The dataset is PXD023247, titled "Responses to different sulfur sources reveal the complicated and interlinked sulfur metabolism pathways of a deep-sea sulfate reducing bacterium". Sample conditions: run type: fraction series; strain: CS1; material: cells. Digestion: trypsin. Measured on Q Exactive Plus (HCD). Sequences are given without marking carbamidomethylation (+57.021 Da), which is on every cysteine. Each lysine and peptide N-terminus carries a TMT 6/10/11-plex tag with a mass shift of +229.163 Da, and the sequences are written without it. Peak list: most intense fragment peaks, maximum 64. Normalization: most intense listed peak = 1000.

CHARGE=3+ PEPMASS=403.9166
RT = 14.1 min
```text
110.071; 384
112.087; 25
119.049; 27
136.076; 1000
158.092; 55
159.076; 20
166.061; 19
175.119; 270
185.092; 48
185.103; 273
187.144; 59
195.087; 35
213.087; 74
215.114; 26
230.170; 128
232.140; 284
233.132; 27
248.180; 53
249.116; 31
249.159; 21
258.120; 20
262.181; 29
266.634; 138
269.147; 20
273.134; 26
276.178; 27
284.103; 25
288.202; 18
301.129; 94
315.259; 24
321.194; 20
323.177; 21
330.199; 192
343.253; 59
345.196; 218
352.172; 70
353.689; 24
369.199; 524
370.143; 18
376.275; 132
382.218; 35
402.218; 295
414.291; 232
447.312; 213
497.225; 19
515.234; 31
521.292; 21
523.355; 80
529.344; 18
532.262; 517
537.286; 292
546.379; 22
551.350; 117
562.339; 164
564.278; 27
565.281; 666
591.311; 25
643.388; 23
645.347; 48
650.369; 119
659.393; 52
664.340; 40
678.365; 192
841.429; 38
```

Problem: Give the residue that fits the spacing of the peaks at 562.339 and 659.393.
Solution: Observed difference: 97.054. Matching residue: proline (P). Residue mass: 97.053.

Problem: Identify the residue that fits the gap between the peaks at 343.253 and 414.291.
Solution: Gap 71.038: alanine (A), residue mass 71.037.

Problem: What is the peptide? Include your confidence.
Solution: IAHPDAK, 0.99

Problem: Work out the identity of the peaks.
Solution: 376.275 = y1; 447.312 = y2; 562.339 = y3; 659.393 = y4; 330.199 = y4²⁺; 343.253 = b1; 414.291 = b2; 551.350 = b3; 276.178 = b3²⁺; 382.218 = b5²⁺; 321.194 = y4-H2O²⁺; 315.259 = a1; 523.355 = a3; 110.071 = H immonium; 230.170 = tag ion

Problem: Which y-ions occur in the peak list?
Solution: y1, y2, y3 and y4.

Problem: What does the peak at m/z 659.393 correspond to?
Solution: m/z 659.393 is y4: the last 4 residues (PDAK), charge 1+.

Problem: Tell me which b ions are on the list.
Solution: b1, b2, b3 and b5.